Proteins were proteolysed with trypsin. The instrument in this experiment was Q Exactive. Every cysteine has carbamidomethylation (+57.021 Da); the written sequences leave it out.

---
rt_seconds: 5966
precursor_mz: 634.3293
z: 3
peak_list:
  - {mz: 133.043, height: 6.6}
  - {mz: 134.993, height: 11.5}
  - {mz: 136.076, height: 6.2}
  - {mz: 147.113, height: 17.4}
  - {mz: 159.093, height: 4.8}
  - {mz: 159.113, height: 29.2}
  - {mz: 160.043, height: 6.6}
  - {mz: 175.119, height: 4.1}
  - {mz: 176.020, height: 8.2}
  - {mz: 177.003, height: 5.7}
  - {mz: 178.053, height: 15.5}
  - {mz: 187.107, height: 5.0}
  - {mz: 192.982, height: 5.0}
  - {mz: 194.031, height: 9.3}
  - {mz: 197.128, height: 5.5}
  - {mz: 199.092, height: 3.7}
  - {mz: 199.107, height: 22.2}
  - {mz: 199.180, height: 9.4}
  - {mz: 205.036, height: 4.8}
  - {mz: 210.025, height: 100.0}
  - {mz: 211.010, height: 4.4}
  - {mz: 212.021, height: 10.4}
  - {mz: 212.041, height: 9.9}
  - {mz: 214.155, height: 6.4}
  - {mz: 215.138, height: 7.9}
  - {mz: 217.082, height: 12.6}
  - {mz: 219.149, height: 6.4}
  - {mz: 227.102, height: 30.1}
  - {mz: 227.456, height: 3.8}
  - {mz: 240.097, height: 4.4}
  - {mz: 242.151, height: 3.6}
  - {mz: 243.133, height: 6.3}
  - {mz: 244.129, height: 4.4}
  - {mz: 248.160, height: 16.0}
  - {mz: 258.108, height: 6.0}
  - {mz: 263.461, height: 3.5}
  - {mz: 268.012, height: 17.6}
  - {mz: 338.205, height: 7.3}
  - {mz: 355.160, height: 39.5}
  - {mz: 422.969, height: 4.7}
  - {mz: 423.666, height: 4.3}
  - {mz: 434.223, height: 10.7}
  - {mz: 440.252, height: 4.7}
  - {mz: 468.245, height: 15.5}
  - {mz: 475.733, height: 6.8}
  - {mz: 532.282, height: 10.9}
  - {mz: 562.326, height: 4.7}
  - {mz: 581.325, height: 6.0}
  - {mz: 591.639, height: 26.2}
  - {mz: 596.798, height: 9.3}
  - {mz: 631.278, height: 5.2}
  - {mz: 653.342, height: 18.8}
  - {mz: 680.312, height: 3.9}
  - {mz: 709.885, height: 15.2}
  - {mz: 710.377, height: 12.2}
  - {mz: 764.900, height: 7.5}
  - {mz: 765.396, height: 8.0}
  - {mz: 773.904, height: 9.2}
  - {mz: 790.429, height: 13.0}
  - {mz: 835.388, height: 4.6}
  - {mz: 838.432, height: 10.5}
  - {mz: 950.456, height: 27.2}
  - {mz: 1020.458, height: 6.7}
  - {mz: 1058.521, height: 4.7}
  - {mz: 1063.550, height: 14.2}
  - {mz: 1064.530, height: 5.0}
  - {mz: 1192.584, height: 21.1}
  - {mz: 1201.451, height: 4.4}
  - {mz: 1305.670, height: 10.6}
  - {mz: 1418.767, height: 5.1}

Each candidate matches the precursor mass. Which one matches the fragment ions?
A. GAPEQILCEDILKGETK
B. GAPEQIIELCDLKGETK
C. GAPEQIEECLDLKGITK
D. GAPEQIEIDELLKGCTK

B = GAPEQIIELCDLKGETK.

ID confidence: 0.99
Assignments:
355.160: b4
950.456: y8
591.639: y15+++
1192.584: y10
653.342: y11++
147.113: y1
248.160: y2
468.245: int. PEQI
709.885: y12++
1063.550: y9
790.429: y7
532.282: y9++
434.223: y4
1305.670: y11
838.432: b8
596.798: y10++
773.904: y13++
765.396: y13-NH3++
764.900: y13-H2O++
338.205: y6++
475.733: y8++
133.043: C(cam) immonium
581.325: int. PEQII
1418.767: y12
562.326: y5